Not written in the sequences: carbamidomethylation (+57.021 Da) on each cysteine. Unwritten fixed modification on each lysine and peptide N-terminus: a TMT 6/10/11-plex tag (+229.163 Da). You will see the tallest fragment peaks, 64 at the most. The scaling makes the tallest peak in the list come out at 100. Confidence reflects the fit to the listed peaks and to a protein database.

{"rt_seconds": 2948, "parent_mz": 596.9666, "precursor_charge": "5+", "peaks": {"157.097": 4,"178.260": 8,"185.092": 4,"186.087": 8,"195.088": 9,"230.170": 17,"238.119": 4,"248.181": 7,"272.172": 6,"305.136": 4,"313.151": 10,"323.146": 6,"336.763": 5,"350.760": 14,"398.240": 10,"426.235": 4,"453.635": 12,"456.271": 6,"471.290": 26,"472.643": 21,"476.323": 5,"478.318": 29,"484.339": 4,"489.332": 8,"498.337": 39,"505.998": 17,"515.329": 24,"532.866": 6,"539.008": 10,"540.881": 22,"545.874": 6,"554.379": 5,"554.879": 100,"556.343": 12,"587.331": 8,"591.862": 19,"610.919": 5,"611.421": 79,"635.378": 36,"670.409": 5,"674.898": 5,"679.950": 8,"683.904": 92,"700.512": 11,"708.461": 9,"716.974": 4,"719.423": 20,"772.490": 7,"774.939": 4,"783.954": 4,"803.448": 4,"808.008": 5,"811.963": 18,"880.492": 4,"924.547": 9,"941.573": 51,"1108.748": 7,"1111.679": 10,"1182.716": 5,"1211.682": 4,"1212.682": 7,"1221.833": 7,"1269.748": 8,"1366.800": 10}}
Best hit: LKPPTLIHGQAPSAGLPSQKPR (prob. 0.99)
Modified residues: only the fixed ones
Calculated mass: 2979.7954 Da
Error: +0.4 ppm
Protein match: Ran-binding protein 3 (Ranbp3, A0A8C2MWX0)
Order not shown by the fragments: L1-K2, P3-T5, G15-L16, P17-K20, P21-R22
What each peak is:
mz,ion
272.172,y2
941.573,y6
471.290,y6++
1111.679,y8
556.343,y8++
1182.716,y9
591.862,y9++
1269.748,y10
635.378,y10++
1366.800,y11
683.904,y11++
456.271,y11+++
719.423,y12++
811.963,y14++
880.492,y15++
587.331,y15+++
700.512,b2
350.760,b2++
498.337,b5++
1108.748,b6
554.879,b6++
1221.833,b7
611.421,b7++
679.950,b8++
453.635,b8+++
708.461,b9++
472.643,b9+++
772.490,b10++
515.329,b10+++
808.008,b11++
539.008,b11+++
924.547,y6-NH3
674.898,y11-H2O++
774.939,y13-NH3++
803.448,y14-NH3++
489.332,b5-H2O++
545.874,b6-H2O++
157.097,int(PS-CO)
185.092,int(PS)
186.087,int(GQ)
195.088,int(HG)
313.151,int(PSQ)
323.146,int(HGQ)
426.235,int(LPSQ)
670.409,int(PSQK)
230.170,whole tag

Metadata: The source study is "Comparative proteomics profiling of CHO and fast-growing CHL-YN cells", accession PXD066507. Organism of origin: Cricetulus griseus. Conditions of this sample: tmt channels: CHO-K1-IgG cells, CHL-YN-IgG cells, lung tissue (triplicates); fraction: 23. Proteins were digested with trypsin. Acquisition: HCD on Orbitrap Fusion Lumos.